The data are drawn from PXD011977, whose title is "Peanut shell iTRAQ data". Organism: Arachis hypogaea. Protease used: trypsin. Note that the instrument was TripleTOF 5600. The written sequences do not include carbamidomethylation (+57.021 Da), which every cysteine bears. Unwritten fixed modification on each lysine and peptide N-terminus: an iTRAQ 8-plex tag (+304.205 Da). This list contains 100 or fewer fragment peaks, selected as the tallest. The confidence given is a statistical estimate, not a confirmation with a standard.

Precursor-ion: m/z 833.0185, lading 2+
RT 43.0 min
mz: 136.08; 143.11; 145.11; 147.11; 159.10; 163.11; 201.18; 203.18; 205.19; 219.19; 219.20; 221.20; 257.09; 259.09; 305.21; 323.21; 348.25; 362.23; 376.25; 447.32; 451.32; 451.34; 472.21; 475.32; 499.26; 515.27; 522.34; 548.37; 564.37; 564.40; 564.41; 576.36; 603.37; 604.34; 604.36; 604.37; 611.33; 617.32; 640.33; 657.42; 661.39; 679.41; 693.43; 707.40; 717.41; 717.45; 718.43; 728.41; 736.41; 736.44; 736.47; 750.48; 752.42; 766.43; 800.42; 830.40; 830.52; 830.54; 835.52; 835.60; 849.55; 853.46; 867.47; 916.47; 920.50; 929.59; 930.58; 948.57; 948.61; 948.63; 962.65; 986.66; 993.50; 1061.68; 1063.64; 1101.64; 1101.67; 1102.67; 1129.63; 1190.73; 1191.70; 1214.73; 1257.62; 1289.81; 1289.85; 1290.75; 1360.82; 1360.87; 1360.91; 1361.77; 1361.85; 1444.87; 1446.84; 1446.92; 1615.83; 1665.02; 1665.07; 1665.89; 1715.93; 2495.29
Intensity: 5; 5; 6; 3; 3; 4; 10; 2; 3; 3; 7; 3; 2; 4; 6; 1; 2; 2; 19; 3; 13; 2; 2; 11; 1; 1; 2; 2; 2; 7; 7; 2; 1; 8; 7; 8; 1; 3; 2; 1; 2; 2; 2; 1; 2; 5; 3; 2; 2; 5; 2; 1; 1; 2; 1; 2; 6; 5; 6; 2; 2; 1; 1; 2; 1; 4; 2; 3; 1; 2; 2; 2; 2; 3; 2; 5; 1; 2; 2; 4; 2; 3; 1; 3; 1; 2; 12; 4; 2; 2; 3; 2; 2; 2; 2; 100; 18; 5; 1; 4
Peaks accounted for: 305.21 [whole tag], 348.25 [a_1], 376.25 [b_1], 447.32 [a_2], 451.32 [y_1], 475.32 [b_2], 522.34 [y_7-H2O 2+], 564.40 [y_2], 576.36 [a_3], 604.36 [b_3], 717.45 [b_4], 718.43 [y_4-H2O], 830.52 [b_5], 835.52 [y_5], 929.59 [b_6], 930.58 [y_6-H2O], 948.61 [y_6], 1061.68 [y_7], 1101.64 [b_8], 1190.73 [y_8], 1214.73 [b_9], 1289.81 [y_9]
What it could be:
* AVEILVGDLK (confidence 0.99)
Calculated mass: 1664.0334 Da
Mass error: -6.6 ppm
Matched intensity: 26%
Cleavages seen: 8 of 9
Precursor neutral mass: 1664.022 Da